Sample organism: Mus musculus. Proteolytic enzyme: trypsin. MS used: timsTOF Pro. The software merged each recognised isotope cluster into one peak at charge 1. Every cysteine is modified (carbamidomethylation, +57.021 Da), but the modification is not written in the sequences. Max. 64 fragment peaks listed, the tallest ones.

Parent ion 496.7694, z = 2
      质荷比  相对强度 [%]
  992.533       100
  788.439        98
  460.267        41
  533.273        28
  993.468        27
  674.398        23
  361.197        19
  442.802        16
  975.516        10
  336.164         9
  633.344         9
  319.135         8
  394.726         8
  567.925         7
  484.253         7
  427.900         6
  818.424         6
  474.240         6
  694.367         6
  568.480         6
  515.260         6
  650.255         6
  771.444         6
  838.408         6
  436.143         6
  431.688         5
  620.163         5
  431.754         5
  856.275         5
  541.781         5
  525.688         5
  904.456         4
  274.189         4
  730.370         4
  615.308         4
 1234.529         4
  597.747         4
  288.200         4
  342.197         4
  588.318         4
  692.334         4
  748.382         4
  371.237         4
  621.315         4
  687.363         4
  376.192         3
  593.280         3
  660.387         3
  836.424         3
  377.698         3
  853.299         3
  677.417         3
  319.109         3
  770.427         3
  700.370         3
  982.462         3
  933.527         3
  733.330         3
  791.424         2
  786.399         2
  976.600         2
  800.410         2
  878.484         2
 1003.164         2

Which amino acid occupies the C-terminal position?
R = arginine.

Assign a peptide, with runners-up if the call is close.
GFNK[+86.0368]VWR - strong, 90%

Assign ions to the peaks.
* 361.197 = y2
* 460.267 = y3
* 674.398 = y4
* 788.439 = y5
* 394.726 = y5 2+
* 319.135 = b3
* 533.273 = b4
* 818.424 = b6
* 515.260 = b4-H2O
* 615.308 = b5-NH3
* 800.410 = b6-H2O
* 992.533 = prec